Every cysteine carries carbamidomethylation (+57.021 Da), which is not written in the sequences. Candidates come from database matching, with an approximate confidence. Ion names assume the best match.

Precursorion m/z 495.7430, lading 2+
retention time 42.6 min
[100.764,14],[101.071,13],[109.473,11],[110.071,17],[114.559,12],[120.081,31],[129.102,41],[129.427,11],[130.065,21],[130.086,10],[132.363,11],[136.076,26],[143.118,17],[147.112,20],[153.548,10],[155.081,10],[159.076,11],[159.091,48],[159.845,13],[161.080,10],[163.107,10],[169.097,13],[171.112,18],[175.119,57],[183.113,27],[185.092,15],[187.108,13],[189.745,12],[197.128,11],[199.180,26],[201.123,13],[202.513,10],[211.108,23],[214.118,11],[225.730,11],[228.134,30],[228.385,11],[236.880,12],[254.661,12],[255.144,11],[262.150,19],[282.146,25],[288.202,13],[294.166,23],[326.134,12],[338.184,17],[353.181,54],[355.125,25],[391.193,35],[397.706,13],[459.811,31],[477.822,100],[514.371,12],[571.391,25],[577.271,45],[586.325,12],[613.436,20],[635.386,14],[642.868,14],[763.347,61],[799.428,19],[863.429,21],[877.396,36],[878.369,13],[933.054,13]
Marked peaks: y1 at 175.119, y2 at 262.150, y3 at 391.193, y4 at 577.271, y5 at 763.347, y6 at 877.396, b2 at 228.134, b2-NH3 at 211.108, immonium W at 159.091
Sequences that fit:
1) LNWWESR (99%)
Bonds covered: 6 of 6 | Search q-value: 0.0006 | Protein: Probable uroporphyrin-III C-methyltransferase HemD (Uroporphyrinogen III methylase) (Urogen III methylase) (SUMT) (Urogen III methylase) (UROM) (hemD, Q6MX34) | Location: 285-291 | Precursor neutral mass: 989.471 Da

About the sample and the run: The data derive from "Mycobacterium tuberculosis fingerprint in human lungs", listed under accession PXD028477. The study's record names Homo sapiens and Mycobacterium tuberculosis H37Rv. Sample details: material: exhaled breath condensate; extract: total protein, trypsin digest. Cleaved with trypsin. Which instrument? Q Exactive HF-X.